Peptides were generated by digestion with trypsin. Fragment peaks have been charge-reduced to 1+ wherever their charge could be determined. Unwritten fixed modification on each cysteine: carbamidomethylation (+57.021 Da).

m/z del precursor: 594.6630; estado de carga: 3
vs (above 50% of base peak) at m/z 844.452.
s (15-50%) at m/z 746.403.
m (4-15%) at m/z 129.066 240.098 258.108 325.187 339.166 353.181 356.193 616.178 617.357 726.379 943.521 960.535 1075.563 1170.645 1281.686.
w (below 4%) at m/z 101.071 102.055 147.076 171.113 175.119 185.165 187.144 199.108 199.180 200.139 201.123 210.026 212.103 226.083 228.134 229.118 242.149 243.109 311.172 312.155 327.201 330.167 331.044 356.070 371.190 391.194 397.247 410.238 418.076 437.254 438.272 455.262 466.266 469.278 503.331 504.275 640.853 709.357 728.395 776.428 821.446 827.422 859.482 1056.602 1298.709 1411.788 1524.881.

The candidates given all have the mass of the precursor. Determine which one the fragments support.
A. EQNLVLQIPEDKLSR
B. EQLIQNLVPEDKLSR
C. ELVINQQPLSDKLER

EQLIQNLVPEDKLSR, choice B.

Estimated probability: 99%
Ion assignments:
y1: 175.119
y4: 503.331
y7: 844.452
y8: 943.521
y9: 1056.602
y10: 1170.645
y11: 1298.709
y12: 1411.788
y13: 1524.881
b2: 258.108
b3: 371.190
b6: 726.379
y7-NH3: 827.422
y11-NH3: 1281.686
y11-H2O^2: 640.853
b2-H2O: 240.098
b3-H2O: 353.181
b4-H2O: 466.266
b6-NH3: 709.357
b7-H2O: 821.446
a1: 102.055
internal-NL-CO: 200.139
internal-LS: 201.123
internal-NL: 228.134
internal-QL: 242.149
internal-QN: 243.109
internal-NLV: 327.201
internal-IQN: 356.193
internal-QNLV: 455.262
internal-LIQN: 469.278
imm(Q): 101.071